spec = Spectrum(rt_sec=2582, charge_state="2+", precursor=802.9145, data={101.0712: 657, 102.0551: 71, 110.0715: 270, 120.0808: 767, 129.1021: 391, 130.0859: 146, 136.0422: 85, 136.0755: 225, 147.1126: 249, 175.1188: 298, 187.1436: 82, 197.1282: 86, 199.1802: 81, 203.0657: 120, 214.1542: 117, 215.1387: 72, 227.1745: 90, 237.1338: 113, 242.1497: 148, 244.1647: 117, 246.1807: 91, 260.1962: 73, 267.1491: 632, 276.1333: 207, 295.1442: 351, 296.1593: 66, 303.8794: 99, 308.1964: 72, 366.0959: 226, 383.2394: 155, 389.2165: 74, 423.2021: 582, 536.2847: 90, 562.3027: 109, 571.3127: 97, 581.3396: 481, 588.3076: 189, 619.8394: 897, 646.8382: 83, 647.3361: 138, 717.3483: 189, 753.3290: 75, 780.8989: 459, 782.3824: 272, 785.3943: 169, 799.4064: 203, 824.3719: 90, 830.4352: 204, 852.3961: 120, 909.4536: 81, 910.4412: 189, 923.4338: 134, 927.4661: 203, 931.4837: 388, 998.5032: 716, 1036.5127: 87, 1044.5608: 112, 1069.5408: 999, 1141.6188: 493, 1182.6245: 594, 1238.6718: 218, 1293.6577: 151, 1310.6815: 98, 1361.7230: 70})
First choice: FFQLAAQW[Dioxidation]PTHVK (0.90)
Formula: C77H109N19O19; Error: -0.2 ppm; Explained intensity: 61%; Protein match: Phosphofurin acidic cluster sorting protein 1 (PACS1, Q6VY07); Species: Homo sapiens; Measured neutral mass: 1603.814 Da; Residues whose order the peaks leave open: P9-T10
Identified fragments: {"Q immonium": 101.0712, "H immonium": 110.0715, "F immonium": 120.0808, "y1-H2O+": 129.1021, "y1-NH3+": 130.0859, "y1+": 147.1126, "QL-CO internal": 214.1542, "HV internal": 237.1338, "QL internal": 242.1497, "y2+": 246.1807, "a2+": 267.1491, "FQ internal": 276.1333, "b2+": 295.1442, "y3+": 383.2394, "FQL internal": 389.2165, "b3+": 423.2021, "b4+": 536.2847, "y5+": 581.3396, "y11-H2O++": 646.8382, "y11-NH3++": 647.3361, "y6-NH3+": 782.3824, "y6+": 799.4064, "y7-H2O+": 909.4536, "y7-NH3+": 910.4412, "y7+": 927.4661, "y8+": 998.5032, "y9+": 1069.5408, "y10+": 1182.6245, "y11-NH3+": 1293.6577, "y11+": 1310.6815}

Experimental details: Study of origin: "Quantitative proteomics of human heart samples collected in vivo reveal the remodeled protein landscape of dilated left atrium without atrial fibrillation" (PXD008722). Taxonomy: Homo sapiens. The protease here was trypsin. Spectra were acquired by HCD fragmentation; the instrument was Q Exactive.